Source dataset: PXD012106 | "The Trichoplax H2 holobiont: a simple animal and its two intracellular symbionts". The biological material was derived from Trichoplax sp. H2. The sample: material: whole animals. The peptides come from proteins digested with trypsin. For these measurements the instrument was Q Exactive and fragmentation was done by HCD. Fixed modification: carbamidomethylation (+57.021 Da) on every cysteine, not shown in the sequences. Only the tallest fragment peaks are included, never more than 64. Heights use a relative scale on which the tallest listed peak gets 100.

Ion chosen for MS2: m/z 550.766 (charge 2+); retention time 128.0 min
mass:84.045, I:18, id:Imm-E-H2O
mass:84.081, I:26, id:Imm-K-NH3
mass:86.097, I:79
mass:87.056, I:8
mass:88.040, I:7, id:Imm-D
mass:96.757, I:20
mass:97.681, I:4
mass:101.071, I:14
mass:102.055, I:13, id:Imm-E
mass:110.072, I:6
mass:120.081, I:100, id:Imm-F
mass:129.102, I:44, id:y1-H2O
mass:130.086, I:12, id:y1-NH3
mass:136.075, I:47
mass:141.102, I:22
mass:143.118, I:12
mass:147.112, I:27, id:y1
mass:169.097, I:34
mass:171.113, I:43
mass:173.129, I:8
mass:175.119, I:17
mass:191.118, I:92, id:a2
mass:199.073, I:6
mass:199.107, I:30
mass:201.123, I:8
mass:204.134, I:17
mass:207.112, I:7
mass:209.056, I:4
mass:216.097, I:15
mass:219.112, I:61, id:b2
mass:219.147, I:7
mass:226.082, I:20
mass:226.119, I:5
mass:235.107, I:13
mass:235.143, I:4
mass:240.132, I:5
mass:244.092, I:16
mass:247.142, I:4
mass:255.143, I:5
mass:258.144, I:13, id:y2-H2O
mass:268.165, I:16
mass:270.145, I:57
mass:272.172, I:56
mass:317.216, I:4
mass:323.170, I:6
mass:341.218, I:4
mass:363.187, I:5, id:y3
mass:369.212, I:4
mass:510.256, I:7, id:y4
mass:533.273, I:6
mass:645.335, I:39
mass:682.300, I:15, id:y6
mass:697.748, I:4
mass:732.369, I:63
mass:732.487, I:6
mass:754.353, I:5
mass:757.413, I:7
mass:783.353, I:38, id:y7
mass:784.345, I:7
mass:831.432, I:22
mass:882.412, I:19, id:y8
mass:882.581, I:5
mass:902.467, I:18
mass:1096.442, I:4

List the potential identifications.
- AFVTGDFSEK - 99%
Likely also present: TPAVSPFEPR [z=2] - 175.119 (y1), 199.107 (b2), 270.145 (b3), 272.172 (y2), 369.212 (b4), 645.335 (y5), 732.369 (y6), 831.432 (y7), 902.467 (y8)